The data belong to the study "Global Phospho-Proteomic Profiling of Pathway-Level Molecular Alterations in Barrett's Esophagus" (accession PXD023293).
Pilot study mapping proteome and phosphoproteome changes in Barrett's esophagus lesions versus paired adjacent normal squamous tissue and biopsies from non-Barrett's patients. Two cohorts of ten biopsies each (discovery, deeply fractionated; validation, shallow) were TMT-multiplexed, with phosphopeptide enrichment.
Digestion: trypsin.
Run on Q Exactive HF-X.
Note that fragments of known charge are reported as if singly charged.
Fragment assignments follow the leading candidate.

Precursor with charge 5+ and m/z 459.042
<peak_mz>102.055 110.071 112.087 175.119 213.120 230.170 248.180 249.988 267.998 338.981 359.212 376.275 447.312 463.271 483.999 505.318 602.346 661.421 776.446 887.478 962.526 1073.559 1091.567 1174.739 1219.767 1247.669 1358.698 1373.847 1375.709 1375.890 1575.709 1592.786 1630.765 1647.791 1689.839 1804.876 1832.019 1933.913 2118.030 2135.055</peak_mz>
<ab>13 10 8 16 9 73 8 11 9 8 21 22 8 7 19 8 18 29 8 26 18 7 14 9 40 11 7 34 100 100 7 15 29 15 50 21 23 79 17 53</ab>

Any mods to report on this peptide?
Yes. On the peptide: a TMT 6/10/11-plex tag on the N-terminus and a TMT 6/10/11-plex tag on K14.

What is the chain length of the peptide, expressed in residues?
It contains 14 residues.

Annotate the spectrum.
376.275	y_1
505.318	y_2
661.421	y_3
776.446	y_4
962.526	y_5
1091.567	y_6
1247.669	y_7
1592.786	y_10
1689.839	y_11
359.212	b_1
602.346	b_3
1630.765	b_11
1073.559	y_6-H2O
1358.698	y_8-H2O
102.055	E immonium
112.087	R-NH3 immonium
230.170	whole tag

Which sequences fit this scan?
[TMT6plex]-ESRPSEEREWDREK[TMT6plex] (prob. 0.99)

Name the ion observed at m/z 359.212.
The peak at m/z 359.212 comes from b_1, that is, the first residue (E), charge 1+.